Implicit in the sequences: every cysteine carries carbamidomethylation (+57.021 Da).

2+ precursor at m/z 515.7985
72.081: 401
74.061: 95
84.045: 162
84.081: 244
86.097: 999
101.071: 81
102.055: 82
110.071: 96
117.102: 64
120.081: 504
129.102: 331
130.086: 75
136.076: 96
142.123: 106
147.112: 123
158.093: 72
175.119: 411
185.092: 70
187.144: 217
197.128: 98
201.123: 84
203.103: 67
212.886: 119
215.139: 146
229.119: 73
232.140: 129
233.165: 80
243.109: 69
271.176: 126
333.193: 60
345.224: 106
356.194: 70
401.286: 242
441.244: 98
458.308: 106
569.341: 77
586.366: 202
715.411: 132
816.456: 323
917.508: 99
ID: LTTEQLIGR, 99%
Modified residues: none
Formula: C44H79N13O15
Error: +0.6 ppm
Matched intensity: 55%
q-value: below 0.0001
Organism: Dreissena polymorpha
Precursor neutral mass: 1029.582 Da
Annotation: 86.097 Imm-L/I, 175.119 y1, 816.456 y7, 187.144 a2, 586.366 y5, 84.045 Imm-E-H2O, 215.139 b2, 715.411 y6, 232.140 y2, 345.224 y3, 458.308 y4, 917.508 y8, 197.128 b2-H2O, 74.061 Imm-T, 102.055 Imm-E, 101.071 Imm-Q, 569.341 y5-NH3, 158.093 y1-NH3, 185.092 internal-TT-H2O, 203.103 internal-TT

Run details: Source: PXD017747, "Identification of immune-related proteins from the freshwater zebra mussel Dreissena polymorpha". The sample under study is from Dreissena polymorpha. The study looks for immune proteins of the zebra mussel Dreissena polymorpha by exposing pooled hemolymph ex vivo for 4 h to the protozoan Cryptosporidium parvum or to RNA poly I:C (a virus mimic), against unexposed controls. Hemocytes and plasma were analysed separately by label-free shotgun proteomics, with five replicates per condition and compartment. The protease used was trypsin. The instrument in this experiment was Q Exactive HF.